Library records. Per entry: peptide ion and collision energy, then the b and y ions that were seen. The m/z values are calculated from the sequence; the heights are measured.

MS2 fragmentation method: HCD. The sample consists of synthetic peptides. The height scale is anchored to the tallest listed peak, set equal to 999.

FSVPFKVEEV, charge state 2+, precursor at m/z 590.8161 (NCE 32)
118.086 93 y1
235.108 387 b2
247.129 21 y2
376.171 10 y3
403.234 69 b7++
424.232 495 y7++
473.766 33 y8++
475.240 13 y4
532.277 32 b9++
603.335 159 y5
750.403 136 y6
805.461 27 b7
847.456 999 y7
934.503 46 b8
946.524 67 y8
1033.556 35 y9
1063.546 27 b9

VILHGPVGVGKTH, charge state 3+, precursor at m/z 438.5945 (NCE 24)
156.077 88 y1
213.160 232 b2
221.624 56 y4++
257.124 72 y2
271.158 86 y5++
299.669 127 y6++
309.192 34 b6++
326.244 26 b3
349.203 14 y7++
358.726 15 b7++
385.219 19 y3
387.237 40 b8++
397.730 22 y8++
426.240 171 y9++
436.771 14 b9++
442.241 406 y4
463.303 35 b4
494.770 433 y10++
520.324 46 b5
541.309 69 y5
551.312 999 y11++
579.853 14 b12++
598.331 286 y6
607.854 247 y12++
617.377 53 b6
697.399 31 y7
716.445 66 b7
773.467 263 b8
794.452 33 y8
851.473 102 y9

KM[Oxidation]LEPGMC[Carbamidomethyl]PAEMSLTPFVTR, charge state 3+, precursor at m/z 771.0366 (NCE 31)
175.119 196 y1
276.167 114 y2
310.182 130 y5++
360.706 105 y6++
389.222 97 b3
482.208 131 b8++
518.264 430 b4
522.303 100 y4
566.253 205 b10++
619.356 999 y5
630.775 272 b11++
672.339 179 b6
674.850 139 y12++
720.404 892 y6
803.379 402 b7
833.488 418 y7
920.520 825 y8
963.410 477 b8
1051.560 673 y9
1131.500 141 b10
1180.603 220 y10
1260.542 189 b11
1348.693 199 y12

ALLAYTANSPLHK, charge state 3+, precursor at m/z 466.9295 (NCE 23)
147.113 96 y1
185.128 533 b2
284.172 42 y2
298.213 100 b3
348.195 50 y6++
369.250 26 b4
434.238 117 y8++
494.309 54 y4
515.769 429 y9++
551.288 532 y10++
581.341 49 y5
607.830 999 y11++
664.372 58 y12++
695.383 86 y6
766.421 82 y7
867.468 94 y8
1030.532 36 y9

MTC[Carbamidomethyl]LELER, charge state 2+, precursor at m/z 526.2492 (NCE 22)
175.119 55 y1
233.095 459 b2
304.162 73 y2
393.126 148 b3
410.205 522 y6++
417.246 169 y3
460.729 342 y7++
506.210 66 b4
546.288 343 y4
635.253 54 b5
659.372 397 y5
748.337 20 b6
819.403 999 y6
877.379 17 b7
920.451 402 y7